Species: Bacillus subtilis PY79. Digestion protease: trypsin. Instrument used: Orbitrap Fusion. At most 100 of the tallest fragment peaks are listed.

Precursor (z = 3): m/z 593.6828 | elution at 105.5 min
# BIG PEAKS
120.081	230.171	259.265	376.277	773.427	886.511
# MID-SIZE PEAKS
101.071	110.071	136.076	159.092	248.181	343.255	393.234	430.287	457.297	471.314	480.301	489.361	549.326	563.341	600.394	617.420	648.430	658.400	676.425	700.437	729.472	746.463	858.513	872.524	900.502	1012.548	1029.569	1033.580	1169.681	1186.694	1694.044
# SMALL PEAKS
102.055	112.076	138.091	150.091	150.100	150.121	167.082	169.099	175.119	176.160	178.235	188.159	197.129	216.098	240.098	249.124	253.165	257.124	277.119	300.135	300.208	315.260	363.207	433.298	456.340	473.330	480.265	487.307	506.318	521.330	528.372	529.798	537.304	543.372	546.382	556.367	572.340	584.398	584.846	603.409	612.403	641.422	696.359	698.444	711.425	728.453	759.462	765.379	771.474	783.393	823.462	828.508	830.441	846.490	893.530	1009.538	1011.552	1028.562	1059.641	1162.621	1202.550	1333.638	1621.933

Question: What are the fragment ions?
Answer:
b5+	773.427
y1+	376.277
Imm-F	120.081
b6+	886.511
tag ion	230.171
y2+	489.361
b4+	658.400
b1+	343.255
y3+	617.420
y4+	746.463
y3-NH3+	600.394
b7+	1033.580
b2+	430.287
a6+	858.513
Imm-Q	101.071
a1+	315.260
b8+	1162.621
Imm-E	102.055
b3+	543.372
y4-H2O+	728.453
y5+	893.530

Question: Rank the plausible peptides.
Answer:
  (tmt)-LSLDDLFEQIK(tmt)	almost certain, 99%

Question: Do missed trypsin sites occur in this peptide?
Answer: No, none.

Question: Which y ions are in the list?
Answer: y1, y2, y3, y4 and y5.